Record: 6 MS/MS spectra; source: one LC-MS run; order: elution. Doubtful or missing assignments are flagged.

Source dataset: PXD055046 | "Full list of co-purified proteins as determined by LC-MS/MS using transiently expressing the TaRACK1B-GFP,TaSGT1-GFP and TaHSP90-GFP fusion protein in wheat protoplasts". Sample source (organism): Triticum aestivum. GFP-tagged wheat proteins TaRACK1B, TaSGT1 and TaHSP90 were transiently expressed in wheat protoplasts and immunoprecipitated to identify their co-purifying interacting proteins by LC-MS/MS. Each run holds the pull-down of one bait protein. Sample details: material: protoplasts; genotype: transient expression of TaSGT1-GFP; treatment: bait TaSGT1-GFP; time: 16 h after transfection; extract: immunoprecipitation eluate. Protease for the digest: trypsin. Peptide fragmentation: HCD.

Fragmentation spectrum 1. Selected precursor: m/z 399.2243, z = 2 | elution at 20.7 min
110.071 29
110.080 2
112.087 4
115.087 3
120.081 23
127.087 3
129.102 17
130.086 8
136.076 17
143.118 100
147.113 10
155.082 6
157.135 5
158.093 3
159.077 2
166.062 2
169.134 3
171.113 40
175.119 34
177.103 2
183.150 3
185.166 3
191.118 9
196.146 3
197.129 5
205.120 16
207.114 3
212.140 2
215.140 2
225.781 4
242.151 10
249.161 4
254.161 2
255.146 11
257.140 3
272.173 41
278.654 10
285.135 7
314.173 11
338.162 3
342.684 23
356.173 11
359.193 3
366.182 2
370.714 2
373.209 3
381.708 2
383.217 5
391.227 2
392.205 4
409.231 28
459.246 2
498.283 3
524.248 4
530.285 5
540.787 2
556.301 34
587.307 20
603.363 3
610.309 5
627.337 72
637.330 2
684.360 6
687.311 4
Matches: {"GLAFHPR": "very likely, 95%"}
Calculated mass: 796.4344 Da
Fragment ions: 175.119 [y1] | 272.173 [y2] | 409.231 [y3] | 556.301 [y4] | 278.654 [y4(2+)] | 627.337 [y5] | 314.173 [y5(2+)] | 370.714 [y6(2+)] | 171.113 [b2] | 242.151 [b3] | 158.093 [y1-NH3] | 254.161 [y2-H2O] | 255.146 [y2-NH3] | 392.205 [y3-NH3] | 610.309 [y5-NH3] | 143.118 [a2] | 257.140 [int FH-CO] | 285.135 [int FH] | 356.173 [int AFH] | 110.071 [imm H] | 112.087 [imm R-NH3] | 120.081 [imm F]

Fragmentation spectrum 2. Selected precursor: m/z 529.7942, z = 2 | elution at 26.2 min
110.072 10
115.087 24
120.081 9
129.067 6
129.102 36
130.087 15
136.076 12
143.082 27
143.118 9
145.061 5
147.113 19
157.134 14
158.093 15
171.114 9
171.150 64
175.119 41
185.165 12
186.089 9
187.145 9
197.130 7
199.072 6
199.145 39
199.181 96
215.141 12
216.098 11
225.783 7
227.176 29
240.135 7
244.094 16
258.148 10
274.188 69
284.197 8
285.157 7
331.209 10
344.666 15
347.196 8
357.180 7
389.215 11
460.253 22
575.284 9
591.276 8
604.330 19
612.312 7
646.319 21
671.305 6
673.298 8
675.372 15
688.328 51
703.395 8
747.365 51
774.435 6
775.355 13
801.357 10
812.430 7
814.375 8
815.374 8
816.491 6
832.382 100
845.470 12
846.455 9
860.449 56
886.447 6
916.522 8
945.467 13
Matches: {"VVISAEANGAK": "very likely, 85%"}
Calculated mass: 1057.5768 Da
Fragment ions: 147.113 [y1] | 389.215 [y4] | 460.253 [y5] | 747.365 [y8] | 860.449 [y9] | 199.145 [b2] | 129.102 [y1-H2O] | 130.087 [y1-NH3] | 258.148 [y3-NH3] | 171.150 [a2]

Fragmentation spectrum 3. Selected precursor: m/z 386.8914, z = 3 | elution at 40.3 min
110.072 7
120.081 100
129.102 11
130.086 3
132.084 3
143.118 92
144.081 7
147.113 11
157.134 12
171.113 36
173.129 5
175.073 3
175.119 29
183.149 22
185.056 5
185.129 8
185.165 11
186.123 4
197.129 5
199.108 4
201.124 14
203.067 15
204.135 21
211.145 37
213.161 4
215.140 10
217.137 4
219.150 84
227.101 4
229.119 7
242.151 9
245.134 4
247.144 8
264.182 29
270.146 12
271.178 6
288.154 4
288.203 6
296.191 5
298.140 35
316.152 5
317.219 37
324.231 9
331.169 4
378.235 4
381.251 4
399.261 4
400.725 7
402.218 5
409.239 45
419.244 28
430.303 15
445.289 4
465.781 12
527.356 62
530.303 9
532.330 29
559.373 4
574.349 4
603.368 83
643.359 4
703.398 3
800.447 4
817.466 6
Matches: {"VEIPEFLRR": "likely, 80%"}
Fragment ions: 175.119 [y1] | 296.191 [y4(2+)] | 817.466 [y6] | 409.239 [y6(2+)] | 465.781 [y7(2+)] | 530.303 [y8(2+)] | 229.119 [b2] | 574.349 [y4-NH3] | 800.447 [y6-NH3] | 400.725 [y6-NH3(2+)] | 201.124 [a2] | 643.359 [int PEFLR] | 120.081 [imm F]

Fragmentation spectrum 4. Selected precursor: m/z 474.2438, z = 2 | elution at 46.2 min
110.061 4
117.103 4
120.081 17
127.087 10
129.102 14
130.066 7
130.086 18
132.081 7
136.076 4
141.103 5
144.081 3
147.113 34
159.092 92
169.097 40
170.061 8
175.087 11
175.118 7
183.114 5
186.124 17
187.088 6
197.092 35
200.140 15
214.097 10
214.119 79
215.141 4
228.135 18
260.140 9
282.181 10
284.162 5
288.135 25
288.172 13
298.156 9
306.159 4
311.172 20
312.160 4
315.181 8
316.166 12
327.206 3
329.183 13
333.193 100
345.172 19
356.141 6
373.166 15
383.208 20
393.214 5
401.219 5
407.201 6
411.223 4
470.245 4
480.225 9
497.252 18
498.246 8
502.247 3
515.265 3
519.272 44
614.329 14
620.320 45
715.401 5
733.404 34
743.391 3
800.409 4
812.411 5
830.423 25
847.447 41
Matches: none found

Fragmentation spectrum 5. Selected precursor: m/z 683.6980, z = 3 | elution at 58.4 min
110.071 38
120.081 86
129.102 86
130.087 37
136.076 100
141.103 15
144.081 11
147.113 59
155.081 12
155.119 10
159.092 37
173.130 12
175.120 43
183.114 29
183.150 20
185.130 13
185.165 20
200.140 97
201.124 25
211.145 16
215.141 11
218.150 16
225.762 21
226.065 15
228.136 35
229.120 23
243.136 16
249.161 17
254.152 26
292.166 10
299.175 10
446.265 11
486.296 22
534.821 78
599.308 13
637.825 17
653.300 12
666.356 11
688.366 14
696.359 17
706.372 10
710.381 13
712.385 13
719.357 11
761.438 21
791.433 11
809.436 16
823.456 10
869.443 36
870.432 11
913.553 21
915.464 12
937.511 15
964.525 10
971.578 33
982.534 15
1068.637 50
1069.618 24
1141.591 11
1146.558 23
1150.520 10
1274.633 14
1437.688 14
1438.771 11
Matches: {"NLATVIYKDEDDIIDLAK": "very likely, 90%"}
Calculated mass: 2048.0678 Da
Fragment ions: 147.113 [y1] | 218.150 [y2] | 446.265 [y4] | 1146.558 [y10] | 1274.633 [y11] | 637.825 [y11(2+)] | 1437.688 [y12] | 719.357 [y12(2+)] | 228.136 [b2] | 299.175 [b3] | 129.102 [y1-H2O] | 130.087 [y1-NH3] | 201.124 [y2-NH3] | 200.140 [a2] | 136.076 [imm Y]
Likely also present: KFETLSYLPPLSTEALLK (3+), giving 761.438 [y7] | 869.443 [b7] | 971.578 [y9] | 1068.637 [y10]

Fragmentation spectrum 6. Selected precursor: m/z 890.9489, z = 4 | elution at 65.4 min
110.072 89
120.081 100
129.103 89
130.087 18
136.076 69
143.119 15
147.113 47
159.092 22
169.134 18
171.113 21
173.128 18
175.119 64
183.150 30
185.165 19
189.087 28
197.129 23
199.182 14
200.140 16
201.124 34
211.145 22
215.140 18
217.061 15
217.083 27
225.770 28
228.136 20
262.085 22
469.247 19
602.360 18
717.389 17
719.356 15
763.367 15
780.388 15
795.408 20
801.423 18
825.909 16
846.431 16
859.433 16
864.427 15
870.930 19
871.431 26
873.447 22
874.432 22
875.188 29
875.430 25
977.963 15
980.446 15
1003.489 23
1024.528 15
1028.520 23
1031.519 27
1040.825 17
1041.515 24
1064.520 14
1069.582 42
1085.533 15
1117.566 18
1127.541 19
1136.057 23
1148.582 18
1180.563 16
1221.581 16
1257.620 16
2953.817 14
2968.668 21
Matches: unidentified